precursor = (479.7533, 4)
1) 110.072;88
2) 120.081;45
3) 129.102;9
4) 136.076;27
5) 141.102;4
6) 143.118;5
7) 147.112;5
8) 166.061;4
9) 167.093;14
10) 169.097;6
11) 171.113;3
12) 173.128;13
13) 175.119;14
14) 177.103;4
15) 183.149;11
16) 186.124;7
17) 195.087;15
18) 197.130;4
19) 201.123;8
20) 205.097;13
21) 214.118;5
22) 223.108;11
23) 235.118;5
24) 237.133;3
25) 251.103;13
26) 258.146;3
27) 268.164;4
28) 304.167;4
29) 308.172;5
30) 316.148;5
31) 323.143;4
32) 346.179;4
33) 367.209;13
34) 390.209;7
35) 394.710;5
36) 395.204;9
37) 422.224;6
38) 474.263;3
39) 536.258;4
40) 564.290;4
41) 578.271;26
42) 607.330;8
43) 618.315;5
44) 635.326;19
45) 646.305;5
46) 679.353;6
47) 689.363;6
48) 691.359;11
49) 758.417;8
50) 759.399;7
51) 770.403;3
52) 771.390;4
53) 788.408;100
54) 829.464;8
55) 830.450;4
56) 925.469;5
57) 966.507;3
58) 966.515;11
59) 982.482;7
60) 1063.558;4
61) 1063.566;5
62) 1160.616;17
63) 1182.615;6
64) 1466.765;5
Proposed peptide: VNVHGGAVSLGHPIGMSGAR (confidence 0.99)
Theoretical neutral mass: 1914.9846 Da | Precursor error: -0.3 ppm | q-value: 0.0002 | Protein match: Acetyl-CoA acetyltransferase, mitochondrial (Acat1, P17764) | Location: 371-390 | Taxon: Rattus norvegicus | Precursor neutral mass: 1914.984 Da | Residues whose order the peaks leave open: V1-N2, V3-H4, S9-L10, G15-M16, S17-A19
Interpreted peaks: 110.072 is H immonium, 143.118 is int AV-CO, 167.093 is int HG-CO, 171.113 is int AV, 173.128 is int SL-CO, 175.119 is y1, 186.124 is a2, 195.087 is int HG, 201.123 is int SL, 214.118 is b2, 235.118 is int HP, 237.133 is int VH, 258.146 is int AVS, 268.164 is int PIG, 308.172 is int LGH, 346.179 is y7²⁺, 390.209 is y4, 394.710 is y8²⁺, 395.204 is int SLGH, 564.290 is b6, 578.271 is y6, 607.330 is a7, 635.326 is b7, 689.363 is b15-H2O²⁺, 691.359 is y7, 770.403 is y8-H2O, 771.390 is y8-NH3, 788.408 is y8, 925.469 is y9, 982.482 is y10, 1182.615 is y12, 1466.765 is y16

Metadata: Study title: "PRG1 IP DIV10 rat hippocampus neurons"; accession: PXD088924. The biological material was derived from Rattus norvegicus. Recorded for this sample: material: primary hippocampal neurons, immunoprecipitate; time: 10 days in vitro. The proteins were cleaved with trypsin. The data come from Q Exactive HF-X. Note that fragments of known charge are reported as if singly charged.